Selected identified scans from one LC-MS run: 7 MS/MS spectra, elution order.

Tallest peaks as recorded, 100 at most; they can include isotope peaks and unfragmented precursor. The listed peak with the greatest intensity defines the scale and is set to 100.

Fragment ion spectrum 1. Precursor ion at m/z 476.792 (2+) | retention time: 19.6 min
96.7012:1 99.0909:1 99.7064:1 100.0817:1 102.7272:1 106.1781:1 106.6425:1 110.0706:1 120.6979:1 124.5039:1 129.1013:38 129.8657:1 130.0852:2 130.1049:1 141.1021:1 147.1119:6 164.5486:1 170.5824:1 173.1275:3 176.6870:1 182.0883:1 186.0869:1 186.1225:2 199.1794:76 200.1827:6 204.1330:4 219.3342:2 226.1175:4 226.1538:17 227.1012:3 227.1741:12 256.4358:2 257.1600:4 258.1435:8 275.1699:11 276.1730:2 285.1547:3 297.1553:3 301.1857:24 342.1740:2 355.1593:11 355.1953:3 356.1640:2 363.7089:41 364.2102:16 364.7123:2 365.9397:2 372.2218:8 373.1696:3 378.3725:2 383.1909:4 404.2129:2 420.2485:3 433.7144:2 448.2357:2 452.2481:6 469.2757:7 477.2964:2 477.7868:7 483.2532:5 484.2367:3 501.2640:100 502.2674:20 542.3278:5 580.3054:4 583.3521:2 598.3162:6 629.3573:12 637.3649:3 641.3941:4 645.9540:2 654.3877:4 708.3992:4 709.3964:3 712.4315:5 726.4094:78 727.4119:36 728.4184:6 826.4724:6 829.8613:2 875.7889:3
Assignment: IIPKPEQK (firm, 99%)
Modified residues: none
Calculated mass: 951.5753 Da
Matched intensity: 79%
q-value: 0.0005
Species: Flavobacterium johnsoniae
Ion assignments: 147.11 y_1, 275.17 y_2, 404.21 y_3, 501.26 y_4, 629.36 y_5, 726.41 y_6, 363.71 y_6^2+, 420.25 y_7^2+, 227.17 b_2, 129.10 y_1-18, 130.09 y_1-17, 257.16 y_2-18, 258.14 y_2-17, 483.25 y_4-18, 484.24 y_4-17, 708.40 y_6-18, 355.20 y_6-17^2+, 199.18 a_2, 226.15 internal PK, 227.10 internal PE, 355.16 internal PEQ, 452.25 internal PKPE, 580.31 internal PKPEQ, 130.10 y_1-18 M+1, 200.18 a_2 M+1, 276.17 y_2 M+1, 356.16 internal PEQ M+1, 364.21 y_6^2+ M+1, 364.71 y_6^2+ M+2, 502.27 y_4 M+1, 709.40 y_6-18 M+1, 727.41 y_6 M+1, 728.42 y_6 M+2

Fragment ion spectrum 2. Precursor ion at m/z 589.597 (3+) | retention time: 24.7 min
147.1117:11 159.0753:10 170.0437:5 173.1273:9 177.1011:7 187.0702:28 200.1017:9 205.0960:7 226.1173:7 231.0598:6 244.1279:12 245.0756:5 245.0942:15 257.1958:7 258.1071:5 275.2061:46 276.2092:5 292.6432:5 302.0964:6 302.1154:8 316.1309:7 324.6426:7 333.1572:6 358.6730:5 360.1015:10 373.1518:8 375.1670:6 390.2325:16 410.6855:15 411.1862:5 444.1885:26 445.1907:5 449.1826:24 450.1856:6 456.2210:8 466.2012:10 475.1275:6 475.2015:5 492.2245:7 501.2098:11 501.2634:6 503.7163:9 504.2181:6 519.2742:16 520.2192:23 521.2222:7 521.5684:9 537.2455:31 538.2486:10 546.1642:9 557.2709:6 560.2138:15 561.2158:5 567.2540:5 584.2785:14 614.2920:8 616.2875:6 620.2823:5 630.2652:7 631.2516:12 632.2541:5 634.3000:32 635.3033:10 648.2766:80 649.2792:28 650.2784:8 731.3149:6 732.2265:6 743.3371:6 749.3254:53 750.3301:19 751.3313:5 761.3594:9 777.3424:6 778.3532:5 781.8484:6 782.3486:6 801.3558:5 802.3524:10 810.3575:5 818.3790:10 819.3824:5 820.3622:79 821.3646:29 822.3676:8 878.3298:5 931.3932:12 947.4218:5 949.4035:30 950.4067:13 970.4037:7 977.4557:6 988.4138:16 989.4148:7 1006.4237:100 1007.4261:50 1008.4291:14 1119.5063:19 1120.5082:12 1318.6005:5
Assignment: FGPM[Oxidation]AQIGEADDEDKK (firm, 99%)
Modified residues: oxidation on M4
Calculated mass: 1765.7829 Da
Matched intensity: 87%
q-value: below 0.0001
Species: Flavobacterium johnsoniae
Ion assignments: 147.11 y_1, 275.21 y_2, 390.23 y_3, 519.27 y_4, 634.30 y_5, 749.33 y_6, 375.17 y_6^2+, 820.36 y_7, 410.69 y_7^2+, 949.40 y_8, 475.20 y_8^2+, 1006.42 y_9, 503.72 y_9^2+, 1119.51 y_10, 1318.60 y_12, 781.85 y_14^2+, 521.57 y_14^3+, 810.36 y_15^2+, 205.10 b_2, 449.18 b_4, 520.22 b_5, 648.28 b_6, 761.36 b_7, 818.38 b_8, 947.42 b_9, 257.20 y_2-18, 501.26 y_4-18, 616.29 y_5-18, 731.31 y_6-18, 802.35 y_7-18, 931.39 y_8-18, 466.20 y_8-18^2+, 988.41 y_9-18, 456.22 b_5-64, 584.28 b_6-64, 630.27 b_6-18, 631.25 b_6-17, 801.36 b_8-17, 177.10 a_2, 492.22 a_5, 620.28 a_6, 159.08 internal GE-28, 187.07 internal GE, 200.10 internal AQ, 231.06 internal DD, 244.13 internal DK, 245.08 internal DE, 245.09 internal PM[Oxidation], 258.11 internal GEA, 302.10 internal ADD, 302.12 internal GPM[Oxidation], 316.13 internal PM[Oxidation]A, 360.10 internal DDE, 373.15 internal GPM[Oxidation]A, 444.19 internal PM[Oxidation]AQ, 475.13 internal DDED, 557.27 internal PM[Oxidation]AQI, 614.29 internal PM[Oxidation]AQIG, 276.21 y_2 M+1, 411.19 y_7^2+ M+1, 445.19 internal PM[Oxidation]AQ M+1, 450.19 b_4 M+1, 504.22 y_9^2+ M+1, 521.22 b_5 M+1, 632.25 b_6-17 M+1, 635.30 y_5 M+1, 649.28 b_6 M+1, 650.28 b_6 M+2, 750.33 y_6 M+1, 751.33 y_6 M+2, 782.35 y_14^2+ M+1, 819.38 b_8 M+1, 821.36 y_7 M+1, 822.37 y_7 M+2, 950.41 y_8 M+1, 989.41 y_9-18 M+1, 1007.43 y_9 M+1, 1008.43 y_9 M+2, 1120.51 y_10 M+1

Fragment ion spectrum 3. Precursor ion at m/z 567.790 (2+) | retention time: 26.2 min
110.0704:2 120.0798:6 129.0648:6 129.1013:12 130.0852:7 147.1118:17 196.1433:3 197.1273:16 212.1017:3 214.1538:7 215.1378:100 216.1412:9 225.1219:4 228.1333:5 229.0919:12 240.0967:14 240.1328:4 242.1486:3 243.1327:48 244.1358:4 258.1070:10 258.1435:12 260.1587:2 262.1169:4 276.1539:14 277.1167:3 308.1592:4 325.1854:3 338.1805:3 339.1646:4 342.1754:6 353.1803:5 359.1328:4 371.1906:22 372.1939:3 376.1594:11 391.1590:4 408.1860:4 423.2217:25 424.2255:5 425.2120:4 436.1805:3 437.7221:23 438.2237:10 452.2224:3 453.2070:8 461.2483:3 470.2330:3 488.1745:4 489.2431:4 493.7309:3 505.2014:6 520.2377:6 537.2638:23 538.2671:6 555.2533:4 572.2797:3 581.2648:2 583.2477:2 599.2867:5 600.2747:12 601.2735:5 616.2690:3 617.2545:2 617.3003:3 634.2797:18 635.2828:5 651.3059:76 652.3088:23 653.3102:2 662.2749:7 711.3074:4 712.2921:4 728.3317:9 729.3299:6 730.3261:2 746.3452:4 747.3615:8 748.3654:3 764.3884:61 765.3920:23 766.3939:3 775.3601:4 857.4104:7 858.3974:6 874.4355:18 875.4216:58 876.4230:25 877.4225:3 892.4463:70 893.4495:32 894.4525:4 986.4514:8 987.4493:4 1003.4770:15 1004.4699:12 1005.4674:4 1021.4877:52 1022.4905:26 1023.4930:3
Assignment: IEQINNFEK (firm, 99%)
Modified residues: none
Calculated mass: 1133.5717 Da
Matched intensity: 83%
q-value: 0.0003
Species: Flavobacterium johnsoniae
Ion assignments: 147.11 y_1, 276.15 y_2, 423.22 y_3, 537.26 y_4, 651.31 y_5, 764.39 y_6, 892.45 y_7, 1021.49 y_8, 243.13 b_2, 371.19 b_3, 129.10 y_1-18, 130.09 y_1-17, 258.14 y_2-18, 520.24 y_4-17, 634.28 y_5-17, 747.36 y_6-17, 874.44 y_7-18, 875.42 y_7-17, 437.72 y_7-18^2+, 1003.48 y_8-18, 225.12 b_2-18, 353.18 b_3-18, 215.14 a_2, 214.15 internal QI-28, 228.13 internal IN, 229.09 internal NN, 240.10 internal EQ-18, 242.15 internal QI, 258.11 internal EQ, 262.12 internal NF, 277.12 internal FE, 342.18 internal INN, 376.16 internal NNF, 391.16 internal NFE, 470.23 internal QINN, 489.24 internal INNF, 505.20 internal NNFE, 120.08 imm. F, 216.14 a_2 M+1, 244.14 b_2 M+1, 372.19 b_3 M+1, 424.23 y_3 M+1, 438.22 y_7-18^2+ M+1, 538.27 y_4 M+1, 635.28 y_5-17 M+1, 652.31 y_5 M+1, 653.31 y_5 M+2, 748.37 y_6-17 M+1, 765.39 y_6 M+1, 766.39 y_6 M+2, 876.42 y_7-17 M+1, 877.42 y_7-17 M+2, 893.45 y_7 M+1, 894.45 y_7 M+2, 1022.49 y_8 M+1, 1023.49 y_8 M+2

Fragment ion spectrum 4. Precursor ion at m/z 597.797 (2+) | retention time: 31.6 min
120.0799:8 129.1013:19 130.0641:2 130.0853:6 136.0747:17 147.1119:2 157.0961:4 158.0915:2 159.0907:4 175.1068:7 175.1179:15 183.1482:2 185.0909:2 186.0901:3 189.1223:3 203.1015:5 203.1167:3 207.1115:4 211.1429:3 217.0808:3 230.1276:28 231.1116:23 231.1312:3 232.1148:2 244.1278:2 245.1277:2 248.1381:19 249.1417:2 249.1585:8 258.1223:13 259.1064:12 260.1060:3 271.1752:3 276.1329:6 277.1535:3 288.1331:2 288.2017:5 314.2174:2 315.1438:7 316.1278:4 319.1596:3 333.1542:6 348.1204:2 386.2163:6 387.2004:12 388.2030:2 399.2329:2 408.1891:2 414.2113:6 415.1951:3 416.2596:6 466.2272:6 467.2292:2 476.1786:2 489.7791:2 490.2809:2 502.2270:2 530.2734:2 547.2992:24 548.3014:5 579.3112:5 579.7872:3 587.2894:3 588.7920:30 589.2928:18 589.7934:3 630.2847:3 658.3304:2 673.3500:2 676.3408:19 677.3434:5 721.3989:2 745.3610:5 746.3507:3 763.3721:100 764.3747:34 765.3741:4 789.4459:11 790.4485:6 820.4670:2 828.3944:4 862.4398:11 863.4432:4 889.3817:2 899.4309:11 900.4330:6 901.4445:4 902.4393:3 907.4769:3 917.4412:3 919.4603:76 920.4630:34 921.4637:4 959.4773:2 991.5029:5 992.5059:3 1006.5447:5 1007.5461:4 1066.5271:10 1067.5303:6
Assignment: QFGVSEMQIR (firm, 99%)
Modified residues: none
Calculated mass: 1193.5863 Da
Matched intensity: 68%
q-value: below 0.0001
Species: Flavobacterium johnsoniae
Ion assignments: 175.12 y_1, 288.20 y_2, 416.26 y_3, 547.30 y_4, 676.34 y_5, 763.37 y_6, 862.44 y_7, 919.46 y_8, 1066.53 y_9, 276.13 b_2, 333.15 b_3, 158.09 y_1-17, 271.18 y_2-17, 399.23 y_3-17, 530.27 y_4-17, 658.33 y_5-18, 745.36 y_6-18, 746.35 y_6-17, 258.12 b_2-18, 259.11 b_2-17, 315.14 b_3-18, 316.13 b_3-17, 414.21 b_4-18, 415.20 b_4-17, 502.23 b_5-17, 630.28 b_6-18, 889.38 b_8-18, 248.14 a_2, 588.79 p-18^2+, 129.10 internal GV-28, 157.10 internal GV, 217.08 internal SE, 244.13 internal GVS, 260.11 internal MQ, 348.12 internal SEM, 476.18 internal SEMQ, 120.08 imm. F, 249.14 a_2 M+1, 548.30 y_4 M+1, 589.29 p-18^2+ M+1, 589.79 p-18^2+ M+2, 677.34 y_5 M+1, 764.37 y_6 M+1, 765.37 y_6 M+2, 863.44 y_7 M+1, 920.46 y_8 M+1, 921.46 y_8 M+2, 1067.53 y_9 M+1

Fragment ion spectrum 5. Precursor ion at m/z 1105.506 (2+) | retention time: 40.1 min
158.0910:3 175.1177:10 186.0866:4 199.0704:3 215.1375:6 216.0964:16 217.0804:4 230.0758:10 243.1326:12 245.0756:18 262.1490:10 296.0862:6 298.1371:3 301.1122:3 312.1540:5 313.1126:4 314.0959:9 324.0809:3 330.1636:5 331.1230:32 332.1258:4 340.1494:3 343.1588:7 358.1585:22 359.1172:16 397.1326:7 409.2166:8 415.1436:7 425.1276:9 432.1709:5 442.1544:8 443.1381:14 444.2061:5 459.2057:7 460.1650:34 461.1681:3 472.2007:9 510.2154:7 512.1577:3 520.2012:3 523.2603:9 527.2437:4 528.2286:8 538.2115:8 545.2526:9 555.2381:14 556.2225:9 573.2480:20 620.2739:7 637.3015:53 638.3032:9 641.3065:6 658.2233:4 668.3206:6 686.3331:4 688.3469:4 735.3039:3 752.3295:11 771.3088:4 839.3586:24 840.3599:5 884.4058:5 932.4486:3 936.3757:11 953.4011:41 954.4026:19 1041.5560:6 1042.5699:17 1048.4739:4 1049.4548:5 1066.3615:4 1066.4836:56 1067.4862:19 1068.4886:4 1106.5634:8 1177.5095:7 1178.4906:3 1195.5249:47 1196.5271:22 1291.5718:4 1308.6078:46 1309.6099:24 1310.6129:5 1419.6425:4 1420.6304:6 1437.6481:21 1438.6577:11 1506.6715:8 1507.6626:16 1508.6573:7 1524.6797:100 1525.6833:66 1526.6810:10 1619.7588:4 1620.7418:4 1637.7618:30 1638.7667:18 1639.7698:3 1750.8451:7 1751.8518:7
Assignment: TNDELISELELNSDNNFSR (firm, 99%)
Modified residues: none
Calculated mass: 2209.0135 Da
Matched intensity: 88%
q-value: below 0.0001
Species: Flavobacterium johnsoniae
Ion assignments: 175.12 y_1, 262.15 y_2, 409.22 y_3, 523.26 y_4, 637.30 y_5, 752.33 y_6, 839.36 y_7, 953.40 y_8, 1066.48 y_9, 1195.52 y_10, 1308.61 y_11, 1437.65 y_12, 1524.68 y_13, 1637.76 y_14, 1750.85 y_15, 216.10 b_2, 331.12 b_3, 460.17 b_4, 573.25 b_5, 686.33 b_6, 158.09 y_1-17, 620.27 y_5-17, 735.30 y_6-17, 936.38 y_8-17, 1048.47 y_9-18, 1049.45 y_9-17, 1177.51 y_10-18, 1178.49 y_10-17, 1291.57 y_11-17, 1419.64 y_12-18, 1420.63 y_12-17, 1506.67 y_13-18, 1507.66 y_13-17, 1619.76 y_14-18, 1620.74 y_14-17, 199.07 b_2-17, 313.11 b_3-18, 314.10 b_3-17, 442.15 b_4-18, 443.14 b_4-17, 555.24 b_5-18, 556.22 b_5-17, 668.32 b_6-18, 432.17 a_4, 545.25 a_5, 215.14 internal EL-28, 217.08 internal SE, 230.08 internal ND, 243.13 internal EL, 245.08 internal DE, 312.15 internal ISE-18, 330.16 internal ISE, 340.15 internal DEL-18, 358.16 internal DEL, 359.12 internal NDE, 444.21 internal ELNS, 459.21 internal SELE, 472.20 internal NDEL, 332.13 b_3 M+1, 461.17 b_4 M+1, 638.30 y_5 M+1, 840.36 y_7 M+1, 954.40 y_8 M+1, 1067.49 y_9 M+1, 1068.49 y_9 M+2, 1196.53 y_10 M+1, 1309.61 y_11 M+1, 1310.61 y_11 M+2, 1438.66 y_12 M+1, 1508.66 y_13-17 M+1, 1525.68 y_13 M+1, 1526.68 y_13 M+2, 1638.77 y_14 M+1, 1639.77 y_14 M+2, 1751.85 y_15 M+1

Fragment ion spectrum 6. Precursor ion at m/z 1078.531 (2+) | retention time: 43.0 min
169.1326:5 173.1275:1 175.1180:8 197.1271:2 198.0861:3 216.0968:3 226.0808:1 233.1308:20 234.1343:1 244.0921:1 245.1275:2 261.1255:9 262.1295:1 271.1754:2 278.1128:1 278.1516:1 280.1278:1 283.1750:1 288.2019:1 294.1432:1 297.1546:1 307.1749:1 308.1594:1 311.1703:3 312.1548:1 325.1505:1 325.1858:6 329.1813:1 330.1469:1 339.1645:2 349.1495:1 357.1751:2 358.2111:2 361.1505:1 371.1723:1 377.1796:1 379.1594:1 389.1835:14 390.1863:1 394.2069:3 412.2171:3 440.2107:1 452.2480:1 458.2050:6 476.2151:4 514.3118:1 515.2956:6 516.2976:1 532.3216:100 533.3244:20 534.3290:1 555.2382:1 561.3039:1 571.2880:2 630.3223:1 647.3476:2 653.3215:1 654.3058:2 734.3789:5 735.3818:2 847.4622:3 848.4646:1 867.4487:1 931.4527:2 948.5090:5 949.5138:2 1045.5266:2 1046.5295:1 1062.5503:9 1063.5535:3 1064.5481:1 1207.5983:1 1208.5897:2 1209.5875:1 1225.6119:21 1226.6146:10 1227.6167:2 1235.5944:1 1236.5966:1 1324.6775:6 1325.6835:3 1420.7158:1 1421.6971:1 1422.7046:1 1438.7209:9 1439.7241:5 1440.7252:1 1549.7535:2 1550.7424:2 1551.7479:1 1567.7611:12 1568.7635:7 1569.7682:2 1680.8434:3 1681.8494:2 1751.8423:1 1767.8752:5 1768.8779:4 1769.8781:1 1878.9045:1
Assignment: M[Oxidation]IQSIENVYNTISDPFLR (firm, 99%)
Modified residues: oxidation on M1
Calculated mass: 2155.0620 Da
Matched intensity: 93%
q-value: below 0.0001
Species: Flavobacterium johnsoniae
Ion assignments: 175.12 y_1, 288.20 y_2, 532.32 y_4, 647.35 y_5, 734.38 y_6, 847.46 y_7, 948.51 y_8, 1062.55 y_9, 1225.61 y_10, 1324.68 y_11, 1438.72 y_12, 1567.76 y_13, 1680.84 y_14, 1767.88 y_15, 261.13 b_2, 389.18 b_3, 476.22 b_4, 931.45 b_8, 271.18 y_2-17, 514.31 y_4-18, 515.30 y_4-17, 630.32 y_5-17, 1045.53 y_9-17, 1207.60 y_10-18, 1208.59 y_10-17, 1420.72 y_12-18, 1421.70 y_12-17, 1549.75 y_13-18, 1550.74 y_13-17, 1878.90 y_16-17, 197.13 b_2-64, 325.19 b_3-64, 371.17 b_3-18, 412.22 b_4-64, 458.21 b_4-18, 571.29 b_5-18, 867.45 b_8-64, 233.13 a_2, 1046.53 p-64^2+, 198.09 internal QS-18, 216.10 internal QS, 226.08 internal EN-18, 244.09 internal EN, 245.13 internal PF, 278.11 internal YN, 311.17 internal IQS-18, 329.18 internal IQS, 339.16 internal IEN-18, 357.18 internal IEN, 358.21 internal PFL, 361.15 internal YNT-18, 377.18 internal NVY, 379.16 internal YNT, 234.13 a_2 M+1, 262.13 b_2 M+1, 390.19 b_3 M+1, 516.30 y_4-17 M+1, 533.32 y_4 M+1, 534.33 y_4 M+2, 735.38 y_6 M+1, 848.46 y_7 M+1, 949.51 y_8 M+1, 1063.55 y_9 M+1, 1064.55 y_9 M+2, 1209.59 y_10-17 M+1, 1226.61 y_10 M+1, 1227.62 y_10 M+2, 1325.68 y_11 M+1, 1422.70 y_12-17 M+1, 1439.72 y_12 M+1, 1440.73 y_12 M+2, 1551.75 y_13-17 M+1, 1568.76 y_13 M+1, 1569.77 y_13 M+2, 1681.85 y_14 M+1, 1768.88 y_15 M+1, 1769.88 y_15 M+2

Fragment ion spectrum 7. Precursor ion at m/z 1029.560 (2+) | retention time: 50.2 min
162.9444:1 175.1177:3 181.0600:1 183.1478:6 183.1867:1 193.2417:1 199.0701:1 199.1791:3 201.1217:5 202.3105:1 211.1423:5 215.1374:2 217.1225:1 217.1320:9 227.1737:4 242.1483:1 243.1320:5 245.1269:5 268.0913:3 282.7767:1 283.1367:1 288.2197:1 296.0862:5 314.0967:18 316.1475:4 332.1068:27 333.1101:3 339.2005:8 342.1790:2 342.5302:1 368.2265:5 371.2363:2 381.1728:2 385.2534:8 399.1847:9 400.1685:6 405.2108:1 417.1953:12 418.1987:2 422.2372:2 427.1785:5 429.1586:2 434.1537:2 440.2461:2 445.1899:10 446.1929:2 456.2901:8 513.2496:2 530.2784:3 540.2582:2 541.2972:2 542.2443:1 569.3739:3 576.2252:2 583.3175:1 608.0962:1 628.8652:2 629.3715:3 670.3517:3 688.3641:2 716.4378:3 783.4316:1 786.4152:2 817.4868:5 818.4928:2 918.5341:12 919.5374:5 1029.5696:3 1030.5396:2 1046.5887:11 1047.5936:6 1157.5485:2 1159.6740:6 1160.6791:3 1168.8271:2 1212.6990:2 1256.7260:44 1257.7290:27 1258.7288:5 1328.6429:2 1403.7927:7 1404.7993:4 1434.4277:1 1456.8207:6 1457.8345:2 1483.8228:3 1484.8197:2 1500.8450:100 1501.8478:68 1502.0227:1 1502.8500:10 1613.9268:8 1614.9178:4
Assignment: ESDILPFPLQTTFIAPLR (firm, 99%)
Modified residues: none
Calculated mass: 2057.1197 Da
Matched intensity: 83%
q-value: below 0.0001
Species: Flavobacterium johnsoniae
Ion assignments: 175.12 y_1, 385.25 y_3, 456.29 y_4, 569.37 y_5, 716.44 y_6, 817.49 y_7, 918.53 y_8, 1046.59 y_9, 1159.67 y_10, 1256.73 y_11, 628.87 y_11^2+, 1403.79 y_12, 1500.85 y_13, 1613.93 y_14, 332.11 b_3, 445.19 b_4, 368.23 y_3-17, 1483.82 y_13-17, 199.07 b_2-18, 314.10 b_3-18, 427.18 b_4-18, 540.26 b_5-18, 417.20 a_4, 183.15 internal LP-28, 199.18 internal IL-28, 211.14 internal LP, 217.13 internal PF-28, 227.17 internal IL, 242.15 internal LQ, 245.13 internal PF, 316.15 internal SDI, 339.20 internal PLQ, 342.18 internal PFP, 440.25 internal PLQT, 541.30 internal PLQTT, 583.32 internal PFPLQ, 688.36 internal PLQTTF, 333.11 b_3 M+1, 418.20 a_4 M+1, 446.19 b_4 M+1, 818.49 y_7 M+1, 919.54 y_8 M+1, 1047.59 y_9 M+1, 1160.68 y_10 M+1, 1257.73 y_11 M+1, 1258.73 y_11 M+2, 1404.80 y_12 M+1, 1484.82 y_13-17 M+1, 1501.85 y_13 M+1, 1502.85 y_13 M+2, 1614.92 y_14 M+1

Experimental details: Derived from Flavobacterium johnsoniae UW101. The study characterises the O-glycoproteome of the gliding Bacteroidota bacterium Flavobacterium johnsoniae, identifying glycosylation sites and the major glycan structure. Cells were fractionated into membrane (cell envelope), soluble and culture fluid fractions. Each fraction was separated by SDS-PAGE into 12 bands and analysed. Experimental condition: strain: UW101; material: soluble fraction; extract: SDS-PAGE gel bands, trypsin digest. Proteins were subjected to digestion with trypsin. Spectrometer: Orbitrap Fusion Lumos.